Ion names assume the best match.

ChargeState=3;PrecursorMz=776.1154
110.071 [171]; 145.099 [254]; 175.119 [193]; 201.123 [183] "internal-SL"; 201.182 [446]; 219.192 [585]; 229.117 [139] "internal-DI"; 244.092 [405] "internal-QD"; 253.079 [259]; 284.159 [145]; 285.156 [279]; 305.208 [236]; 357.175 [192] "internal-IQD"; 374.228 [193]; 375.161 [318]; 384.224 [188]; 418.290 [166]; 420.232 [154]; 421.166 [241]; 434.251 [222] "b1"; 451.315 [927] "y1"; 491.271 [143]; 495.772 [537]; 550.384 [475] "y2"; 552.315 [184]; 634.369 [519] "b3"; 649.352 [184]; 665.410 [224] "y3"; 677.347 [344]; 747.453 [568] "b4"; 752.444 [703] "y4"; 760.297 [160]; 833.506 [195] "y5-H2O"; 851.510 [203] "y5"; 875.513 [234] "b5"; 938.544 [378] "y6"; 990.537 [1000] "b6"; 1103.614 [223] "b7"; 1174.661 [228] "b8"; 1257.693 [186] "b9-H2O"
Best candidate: [iTRAQ8plex]-ESLIQDIATLSVSDVK[iTRAQ8plex]
Estimated confidence: 99%
Error: -0.4 ppm | Bonds covered: 13 of 15 | Source protein: Valine--tRNA ligase (C7M84_003401, A0A423TN50) | Organism: Penaeus vannamei | Cleavage: one end was not made by the enzyme | Stretches of unproven order: S2-L3, T9-L10

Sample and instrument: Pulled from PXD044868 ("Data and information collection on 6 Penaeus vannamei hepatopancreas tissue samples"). The biological material was derived from Penaeus vannamei. Experimental condition: material: hepatopancreas; treatment: white spot syndrome virus infection; time: 12 h post infection. Peptides were generated by digestion with trypsin. MS used: Q Exactive HF.